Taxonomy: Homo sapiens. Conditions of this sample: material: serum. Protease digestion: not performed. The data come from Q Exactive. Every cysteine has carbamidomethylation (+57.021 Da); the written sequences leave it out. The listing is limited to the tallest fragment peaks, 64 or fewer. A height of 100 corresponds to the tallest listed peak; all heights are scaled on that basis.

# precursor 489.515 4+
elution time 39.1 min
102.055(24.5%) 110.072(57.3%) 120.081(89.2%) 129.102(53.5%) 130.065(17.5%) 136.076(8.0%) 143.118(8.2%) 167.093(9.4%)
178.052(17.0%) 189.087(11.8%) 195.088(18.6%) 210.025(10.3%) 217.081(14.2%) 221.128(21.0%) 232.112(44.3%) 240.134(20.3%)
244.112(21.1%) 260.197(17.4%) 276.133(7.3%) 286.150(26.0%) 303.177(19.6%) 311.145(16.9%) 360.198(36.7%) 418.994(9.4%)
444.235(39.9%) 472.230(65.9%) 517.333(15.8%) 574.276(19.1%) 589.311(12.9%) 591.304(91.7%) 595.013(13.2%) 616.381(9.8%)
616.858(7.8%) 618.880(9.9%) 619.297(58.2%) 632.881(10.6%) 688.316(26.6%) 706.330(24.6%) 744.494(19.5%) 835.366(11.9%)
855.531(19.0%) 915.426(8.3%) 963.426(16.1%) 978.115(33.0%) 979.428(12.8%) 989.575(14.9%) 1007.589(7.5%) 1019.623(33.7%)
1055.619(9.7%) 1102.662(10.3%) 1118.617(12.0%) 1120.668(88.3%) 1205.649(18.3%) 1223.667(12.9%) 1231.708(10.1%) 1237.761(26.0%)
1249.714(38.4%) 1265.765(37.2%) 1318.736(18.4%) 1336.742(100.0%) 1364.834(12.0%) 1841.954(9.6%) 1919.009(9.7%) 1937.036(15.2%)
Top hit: REWFSETFQKVKEKL, 0.99
Elemental formula: C91H139N23O25 | Theoretical neutral mass: 1954.0312 Da | Neutral mass: 1954.031 Da | Residues the ladder does not order: R1-E2, F8-Q9, K10-V11, K12-E13, K14-L15
Labelled peaks: immonium E = 102.055, immonium F = 120.081, int SE-CO = 189.087, int SE = 217.081, y2 = 260.197, int FQ = 276.133, b2 = 286.150, a3 = 444.235, b3 = 472.230, y4 = 517.333, a4 = 591.304, b4 = 619.297, b5-H2O = 688.316, b5 = 706.330, y6 = 744.494, b6 = 835.366, y7-NH3 = 855.531, y8 = 1019.623, y9-H2O = 1102.662, y9 = 1120.668, y10-H2O = 1231.708, y10 = 1249.714, y11-H2O = 1318.736, y11 = 1336.742